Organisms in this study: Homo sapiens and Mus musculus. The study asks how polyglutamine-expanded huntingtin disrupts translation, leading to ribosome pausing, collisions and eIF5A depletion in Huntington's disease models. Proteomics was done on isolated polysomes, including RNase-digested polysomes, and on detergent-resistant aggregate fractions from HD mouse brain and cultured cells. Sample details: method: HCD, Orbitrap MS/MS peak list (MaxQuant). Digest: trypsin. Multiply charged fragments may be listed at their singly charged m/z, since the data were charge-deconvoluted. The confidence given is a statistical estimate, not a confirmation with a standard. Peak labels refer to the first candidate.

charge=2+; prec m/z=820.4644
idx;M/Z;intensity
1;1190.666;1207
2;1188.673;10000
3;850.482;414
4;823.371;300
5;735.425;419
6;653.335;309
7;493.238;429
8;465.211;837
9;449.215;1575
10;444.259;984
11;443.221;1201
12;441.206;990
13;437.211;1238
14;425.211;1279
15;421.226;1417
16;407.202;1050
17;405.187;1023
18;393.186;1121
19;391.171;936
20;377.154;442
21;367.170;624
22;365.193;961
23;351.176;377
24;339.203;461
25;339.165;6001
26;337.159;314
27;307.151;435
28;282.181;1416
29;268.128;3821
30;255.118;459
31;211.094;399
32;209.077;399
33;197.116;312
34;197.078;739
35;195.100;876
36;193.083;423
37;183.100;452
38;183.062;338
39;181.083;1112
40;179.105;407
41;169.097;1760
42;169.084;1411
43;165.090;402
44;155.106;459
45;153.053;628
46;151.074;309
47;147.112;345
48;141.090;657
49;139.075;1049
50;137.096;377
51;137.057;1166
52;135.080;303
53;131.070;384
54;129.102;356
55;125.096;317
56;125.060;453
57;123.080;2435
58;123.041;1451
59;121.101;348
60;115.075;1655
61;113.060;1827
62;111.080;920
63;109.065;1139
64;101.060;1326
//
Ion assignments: 147.11 = y1 +K, 850.48 = y6, 1188.67 = y9 +PQI, 735.43 = y12++ +PAL, 268.13 = b3 +[Acetyl]-GAP, 339.17 = b4 +A, 129.10 = y1-H2O, 282.18 = PAL internal, 339.20 = LPQ internal, 653.34 = PQIWQ internal
Potential peptides:
1. [Acetyl]-GAPALPQIWQLYLK, 90%
Monoisotopic mass: 1638.9134 Da
Intensity explained: 34%
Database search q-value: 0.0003
Organism: Mus musculus